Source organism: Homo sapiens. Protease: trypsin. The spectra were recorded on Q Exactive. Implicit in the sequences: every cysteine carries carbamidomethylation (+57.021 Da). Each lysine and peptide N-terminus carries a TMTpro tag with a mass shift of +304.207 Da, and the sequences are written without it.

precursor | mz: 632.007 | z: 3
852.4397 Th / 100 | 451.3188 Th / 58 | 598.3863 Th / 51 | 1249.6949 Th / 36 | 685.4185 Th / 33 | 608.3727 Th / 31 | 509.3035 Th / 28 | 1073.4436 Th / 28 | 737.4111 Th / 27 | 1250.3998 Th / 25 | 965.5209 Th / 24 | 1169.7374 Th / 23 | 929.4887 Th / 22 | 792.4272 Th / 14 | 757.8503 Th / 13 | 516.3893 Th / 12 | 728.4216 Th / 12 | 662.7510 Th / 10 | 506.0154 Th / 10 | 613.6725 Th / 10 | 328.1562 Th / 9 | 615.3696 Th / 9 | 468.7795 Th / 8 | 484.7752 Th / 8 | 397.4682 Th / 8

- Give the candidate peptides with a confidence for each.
  1. GFVEDLDESFK (confidence 0.99)

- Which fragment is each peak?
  {"y1": 451.3188, "y2": 598.3863, "y3": 685.4185, "y5": 929.4887, "b2": 509.3035, "b3": 608.3727, "b4": 737.4111, "b5": 852.4397, "b6": 965.5209}